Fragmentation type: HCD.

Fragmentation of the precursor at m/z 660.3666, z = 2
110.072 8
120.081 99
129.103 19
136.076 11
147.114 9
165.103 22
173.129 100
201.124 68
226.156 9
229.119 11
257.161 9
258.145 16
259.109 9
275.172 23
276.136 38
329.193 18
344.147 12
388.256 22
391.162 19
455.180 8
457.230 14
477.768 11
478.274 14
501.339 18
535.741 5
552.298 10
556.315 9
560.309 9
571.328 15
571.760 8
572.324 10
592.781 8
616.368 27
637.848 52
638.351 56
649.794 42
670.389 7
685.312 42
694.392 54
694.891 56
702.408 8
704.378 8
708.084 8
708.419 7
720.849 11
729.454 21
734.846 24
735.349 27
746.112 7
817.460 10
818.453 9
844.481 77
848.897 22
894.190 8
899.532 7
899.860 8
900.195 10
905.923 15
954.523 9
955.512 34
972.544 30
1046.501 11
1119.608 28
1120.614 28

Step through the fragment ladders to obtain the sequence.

Charge 2+ and m/z 660.3666 put the neutral mass of the precursor at 1318.719 Da.

y ladder as read from the C-terminus, with water plus a proton (19.018) as the base:
y1 147.114: +128.096 = K
y2 275.172: +128.058 = Q
y3 388.256: +113.084 = L/I
y4 501.339: +113.083 = L/I
y5 616.368: +115.029 = D
y6 729.454: +113.086 = L/I
y7 844.481: +115.027 = D
y8 972.544: +128.063 = Q
y9 1119.608: +147.064 = F
Last y ion to whole peptide (MH+): 200.12 = a gap that may be L/I + S, or T + V (this step gives no order)

The steps fix {200.12}FQDLDLLQK, where a mass stands for residues that they leave open. Leu and Ile weigh the same, so both are written L.

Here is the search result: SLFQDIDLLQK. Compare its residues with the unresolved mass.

200.12 = SL (calculated 200.116)
Peptide mass: 1318.713 Da (calculated).

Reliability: 0.99
Fragment matches: 120.081 (imm F); 129.103 (y1-H2O); 147.114 (y1); 173.129 (a2); 201.124 (b2); 229.119 (internal DI); 257.161 (y2-H2O); 258.145 (y2-NH3); 275.172 (y2); 276.136 (internal FQ); 344.147 (internal DID); 388.256 (y3); 391.162 (internal FQD); 457.230 (internal DIDL); 477.768 (y8-H2O²⁺); 501.339 (y4); 560.309 (y9²⁺); 616.368 (y5); 729.454 (y6); 844.481 (y7); 954.523 (y8-H2O); 955.512 (y8-NH3); 972.544 (y8); 1119.608 (y9); 1120.614 (y9 13C)